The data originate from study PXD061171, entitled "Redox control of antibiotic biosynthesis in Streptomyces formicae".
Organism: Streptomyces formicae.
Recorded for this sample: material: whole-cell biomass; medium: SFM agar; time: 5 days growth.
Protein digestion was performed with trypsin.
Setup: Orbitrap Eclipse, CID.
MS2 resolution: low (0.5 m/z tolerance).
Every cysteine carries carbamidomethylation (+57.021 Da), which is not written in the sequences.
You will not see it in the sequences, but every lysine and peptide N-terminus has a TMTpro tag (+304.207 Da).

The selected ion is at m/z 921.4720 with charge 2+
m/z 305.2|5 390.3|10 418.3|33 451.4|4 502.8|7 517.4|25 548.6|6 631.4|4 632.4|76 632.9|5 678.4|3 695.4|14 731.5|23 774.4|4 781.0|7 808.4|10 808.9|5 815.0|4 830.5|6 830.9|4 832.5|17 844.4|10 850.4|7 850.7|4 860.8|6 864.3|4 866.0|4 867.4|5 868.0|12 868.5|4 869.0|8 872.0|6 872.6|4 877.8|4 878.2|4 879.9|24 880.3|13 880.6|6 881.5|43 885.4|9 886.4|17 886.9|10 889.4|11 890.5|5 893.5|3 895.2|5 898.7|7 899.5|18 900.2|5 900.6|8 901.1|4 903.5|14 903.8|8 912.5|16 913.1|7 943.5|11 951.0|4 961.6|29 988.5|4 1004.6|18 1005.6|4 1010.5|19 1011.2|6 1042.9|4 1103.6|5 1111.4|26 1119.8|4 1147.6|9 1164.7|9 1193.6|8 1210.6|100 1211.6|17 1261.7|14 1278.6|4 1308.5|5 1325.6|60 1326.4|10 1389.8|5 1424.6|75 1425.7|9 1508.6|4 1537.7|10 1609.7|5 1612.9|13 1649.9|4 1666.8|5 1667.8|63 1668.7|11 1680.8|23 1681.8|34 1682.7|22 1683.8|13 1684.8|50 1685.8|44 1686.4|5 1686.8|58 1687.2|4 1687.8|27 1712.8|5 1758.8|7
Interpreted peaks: a1 390.3, b1 418.3, b2 517.4, b3 632.4, y5 695.4, b4 731.5, b5 832.5, y6-NH3 864.3, y6 881.5, prec-H2O++ 912.5, b6-H2O 943.5, b6 961.6, y7 1010.5, y8 1111.4, b7 1147.6, y9-NH3 1193.6, y9 1210.6, y9 isotope 1211.6, b8 1261.7, y10-NH3 1308.5, y10 1325.6, y10 isotope 1326.4, b9 1389.8, y11 1424.6, y11 isotope 1425.7, b11-H2O 1649.9, b11 1667.8, b11 isotope 1668.7
Ranked matches:
  LVDVTEWNQYDR [firm]
Modifications: only the fixed ones | Molecular formula: C76[13C]7H125N19[15N]2O26 | Calculated monoisotopic mass: 1840.9280 Da | Precursor error: +0.8 ppm | Share of listed intensity explained: 51% | Bonds covered: 10 of 11 | Order taken from the database: Y10-D11